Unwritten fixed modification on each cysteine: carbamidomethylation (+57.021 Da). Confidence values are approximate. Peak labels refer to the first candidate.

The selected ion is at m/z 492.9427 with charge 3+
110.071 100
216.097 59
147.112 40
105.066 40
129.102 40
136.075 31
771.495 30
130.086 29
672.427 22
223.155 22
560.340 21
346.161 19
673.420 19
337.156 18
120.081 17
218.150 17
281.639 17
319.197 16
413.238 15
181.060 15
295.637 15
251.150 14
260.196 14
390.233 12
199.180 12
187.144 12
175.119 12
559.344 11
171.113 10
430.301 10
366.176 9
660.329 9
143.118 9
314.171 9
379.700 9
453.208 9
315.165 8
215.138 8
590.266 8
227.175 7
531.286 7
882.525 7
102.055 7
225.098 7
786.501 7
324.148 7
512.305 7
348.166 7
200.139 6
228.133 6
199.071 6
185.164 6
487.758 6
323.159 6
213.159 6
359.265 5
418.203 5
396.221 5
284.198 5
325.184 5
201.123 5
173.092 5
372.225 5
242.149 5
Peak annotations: y1 (147.112); y2 (218.150); y3 (319.197); y4 (390.233); y6 (560.340); y7 (673.420); y8 (786.501); b2 (251.150); b3 (366.176); b4 (453.208); b5 (590.266); b5++ (295.637); b6++ (346.161); b9++ (487.758); y1-H2O (129.102); y1-NH3 (130.086); y2-H2O (200.139); y2-NH3 (201.123); y4-H2O (372.225); b3-H2O (348.166); b6-H2O++ (337.156); a2 (223.155); internal LG-CO (143.118); internal LG (171.113); internal AT (173.092); internal TL-CO (187.144); internal LL-CO (199.180); internal TL (215.138); internal SH (225.098); internal LL (227.175); internal GIA (242.149); internal LLG (284.198); H immonium (110.071)
Interpretation: HIDSHTLLGIATAK
Posterior probability: 0.99
Mods: none | Monoisotopic mass: 1475.8096 Da | Precursor error: -2.3 ppm | Order not shown by the fragments: H1-I2
Probable second peptide in the scan: SQVLEAVLK (2+), giving b2 (216.097); y2 (260.196); b3 (315.165); y3 (359.265); y4 (430.301); y5 (559.344); y6 (672.427); y7 (771.495)

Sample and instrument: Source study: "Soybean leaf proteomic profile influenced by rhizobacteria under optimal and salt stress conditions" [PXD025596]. This one is from Glycine max. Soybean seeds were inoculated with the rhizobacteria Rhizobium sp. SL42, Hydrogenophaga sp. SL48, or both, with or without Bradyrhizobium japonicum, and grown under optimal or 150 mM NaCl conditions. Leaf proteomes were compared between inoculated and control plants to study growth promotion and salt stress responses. Sample details: material: leaf; setting: growth chamber, vermiculite; time: 28 days after planting. Enzyme: trypsin. The peptides were measured on Q Exactive HF.